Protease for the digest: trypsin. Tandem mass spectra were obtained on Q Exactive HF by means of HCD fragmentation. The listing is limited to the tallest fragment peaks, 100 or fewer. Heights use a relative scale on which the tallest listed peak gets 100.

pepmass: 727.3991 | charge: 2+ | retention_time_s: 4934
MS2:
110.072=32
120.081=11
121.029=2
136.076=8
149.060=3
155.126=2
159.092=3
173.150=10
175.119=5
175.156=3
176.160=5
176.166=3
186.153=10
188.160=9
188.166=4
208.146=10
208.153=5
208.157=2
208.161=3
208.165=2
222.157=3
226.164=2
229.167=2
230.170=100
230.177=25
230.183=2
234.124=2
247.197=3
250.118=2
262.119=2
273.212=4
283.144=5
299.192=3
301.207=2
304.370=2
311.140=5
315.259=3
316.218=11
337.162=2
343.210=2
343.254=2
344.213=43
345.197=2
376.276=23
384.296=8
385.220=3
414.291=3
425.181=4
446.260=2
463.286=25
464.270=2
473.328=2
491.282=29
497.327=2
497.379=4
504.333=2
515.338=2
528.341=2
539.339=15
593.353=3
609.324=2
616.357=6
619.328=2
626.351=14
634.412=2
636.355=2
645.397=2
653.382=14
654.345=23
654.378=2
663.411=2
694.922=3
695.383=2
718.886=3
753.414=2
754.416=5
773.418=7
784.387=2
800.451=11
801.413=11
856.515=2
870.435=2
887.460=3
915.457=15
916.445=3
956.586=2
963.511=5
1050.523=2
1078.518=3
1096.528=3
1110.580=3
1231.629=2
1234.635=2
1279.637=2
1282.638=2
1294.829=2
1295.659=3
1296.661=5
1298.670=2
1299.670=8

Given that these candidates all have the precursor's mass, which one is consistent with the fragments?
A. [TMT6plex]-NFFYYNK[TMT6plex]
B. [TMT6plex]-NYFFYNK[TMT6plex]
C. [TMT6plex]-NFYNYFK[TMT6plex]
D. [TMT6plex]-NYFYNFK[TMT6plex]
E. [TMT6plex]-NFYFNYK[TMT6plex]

Answer E: [TMT6plex]-NFYFNYK[TMT6plex]. Matched b and y ions: 8 for A, 8 for B, 8 for C, 6 for D and 12 for E.

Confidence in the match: secure, 99%
Interpreted peaks:
| m/z | ion |
|---|---|
| 376.276 | y1 |
| 539.339 | y2 |
| 653.382 | y3 |
| 800.451 | y4 |
| 963.511 | y5 |
| 1110.580 | y6 |
| 344.213 | b1 |
| 491.282 | b2 |
| 654.345 | b3 |
| 801.413 | b4 |
| 915.457 | b5 |
| 1078.518 | b6 |
| 636.355 | y3-NH3 |
| 784.387 | b4-NH3 |
| 316.218 | a1 |
| 463.286 | a2 |
| 626.351 | a3 |
| 773.418 | a4 |
| 887.460 | a5 |
| 1050.523 | a6 |
| 718.886 | precursor-NH3++ |
| 234.124 | int. FN-CO |
| 262.119 | int. FN |
| 283.144 | int. FY-CO |
| 311.140 | int. FY |
| 425.181 | int. YFN |
| 120.081 | F immonium |
| 136.076 | Y immonium |
| 230.170 | tag ion |